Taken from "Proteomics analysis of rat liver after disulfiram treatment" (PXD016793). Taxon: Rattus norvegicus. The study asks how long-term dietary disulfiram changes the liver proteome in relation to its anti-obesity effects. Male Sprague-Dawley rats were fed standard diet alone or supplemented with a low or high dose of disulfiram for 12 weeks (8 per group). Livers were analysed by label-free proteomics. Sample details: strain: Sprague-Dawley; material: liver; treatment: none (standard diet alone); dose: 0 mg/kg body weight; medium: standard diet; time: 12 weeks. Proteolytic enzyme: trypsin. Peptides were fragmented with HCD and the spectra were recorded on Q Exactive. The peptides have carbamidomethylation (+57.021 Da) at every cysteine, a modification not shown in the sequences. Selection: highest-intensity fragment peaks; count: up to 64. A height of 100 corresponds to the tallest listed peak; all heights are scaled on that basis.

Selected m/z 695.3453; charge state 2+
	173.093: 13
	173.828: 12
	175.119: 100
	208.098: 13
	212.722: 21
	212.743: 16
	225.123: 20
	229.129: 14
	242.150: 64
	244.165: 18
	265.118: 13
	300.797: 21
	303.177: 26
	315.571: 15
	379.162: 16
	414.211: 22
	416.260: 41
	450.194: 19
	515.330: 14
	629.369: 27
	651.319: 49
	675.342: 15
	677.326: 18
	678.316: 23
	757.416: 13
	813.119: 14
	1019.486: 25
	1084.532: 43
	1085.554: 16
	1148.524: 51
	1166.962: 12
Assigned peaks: 175.119 -> y1, 303.177 -> y2, 416.260 -> y3, 515.330 -> y4, 629.369 -> y5, 1019.486 -> y8, 1148.524 -> y9, 242.150 -> b2, 1084.532 -> y9-CH4SO, 225.123 -> b2-NH3
Assignment: LQEDM(ox)QNVLQR
Estimated probability: 99%
Modified residues: oxidation on M5
Formula: C56H96N18O21S
Matched intensity: 52%
Bond coverage: 7 of 10
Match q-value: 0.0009
Observed mass: 1388.676 Da